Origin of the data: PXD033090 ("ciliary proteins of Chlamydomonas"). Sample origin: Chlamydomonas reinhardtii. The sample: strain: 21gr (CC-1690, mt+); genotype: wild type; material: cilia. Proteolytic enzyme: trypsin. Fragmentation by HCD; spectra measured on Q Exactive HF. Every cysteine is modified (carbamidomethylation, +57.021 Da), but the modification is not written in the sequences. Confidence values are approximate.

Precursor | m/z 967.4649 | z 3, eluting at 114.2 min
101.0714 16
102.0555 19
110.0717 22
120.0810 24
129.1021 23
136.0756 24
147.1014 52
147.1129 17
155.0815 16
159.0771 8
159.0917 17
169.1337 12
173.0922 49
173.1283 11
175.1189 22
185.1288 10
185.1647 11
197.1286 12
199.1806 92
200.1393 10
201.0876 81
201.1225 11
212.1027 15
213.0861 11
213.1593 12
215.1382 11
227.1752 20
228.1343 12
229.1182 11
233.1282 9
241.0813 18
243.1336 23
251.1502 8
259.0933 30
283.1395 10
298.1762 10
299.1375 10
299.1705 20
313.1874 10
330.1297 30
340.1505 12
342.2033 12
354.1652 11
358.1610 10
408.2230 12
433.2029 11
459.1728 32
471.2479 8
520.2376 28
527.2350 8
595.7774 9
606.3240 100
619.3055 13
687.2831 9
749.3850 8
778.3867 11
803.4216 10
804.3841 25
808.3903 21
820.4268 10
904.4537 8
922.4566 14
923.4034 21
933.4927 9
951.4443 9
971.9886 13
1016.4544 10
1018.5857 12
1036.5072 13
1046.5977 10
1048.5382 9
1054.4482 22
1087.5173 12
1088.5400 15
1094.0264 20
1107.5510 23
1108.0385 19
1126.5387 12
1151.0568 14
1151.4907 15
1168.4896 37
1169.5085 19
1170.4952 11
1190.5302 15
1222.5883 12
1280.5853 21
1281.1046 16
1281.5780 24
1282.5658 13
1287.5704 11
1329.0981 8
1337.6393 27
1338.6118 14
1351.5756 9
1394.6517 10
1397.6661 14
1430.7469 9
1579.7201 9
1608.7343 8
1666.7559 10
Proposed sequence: AEEELDPVTLHNSALINMDSDPTGGFK - 99%
Modifications: none
Molecular formula: C124H194N32O46S
Mass error: +6.3 ppm
Intensity explained: 35%
Bond coverage: 14 of 26
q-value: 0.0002
Protein: Uncharacterized protein (CHLRE_07g342200v5, A8ITN7)
Location: 270-296
Species: Chlamydomonas reinhardtii
Precursor neutral mass: 2899.373 Da
Stretches of unproven order: A1-E2, L5-D6, P7-H11, N12-A14, S20-D21, P22-T23, G24-F26
Marked peaks:
m/z 147.1129: y1+
m/z 408.2230: y4+
m/z 606.3240: y6+
m/z 808.3903: y8+
m/z 923.4034: y9+
m/z 1054.4482: y10+
m/z 1168.4896: y11+
m/z 1281.5780: y12+
m/z 1394.6517: y13+
m/z 1666.7559: y16+
m/z 1107.5510: y21++
m/z 201.0876: b2+
m/z 330.1297: b3+
m/z 459.1728: b4+
m/z 687.2831: b6+
m/z 129.1021: y1-H2O+
m/z 173.0922: a2+
m/z 298.1762: int PVT
m/z 340.1505: int ELD-H2O
m/z 358.1610: int ELD
m/z 102.0555: immonium E
m/z 110.0717: immonium H
m/z 120.0810: immonium F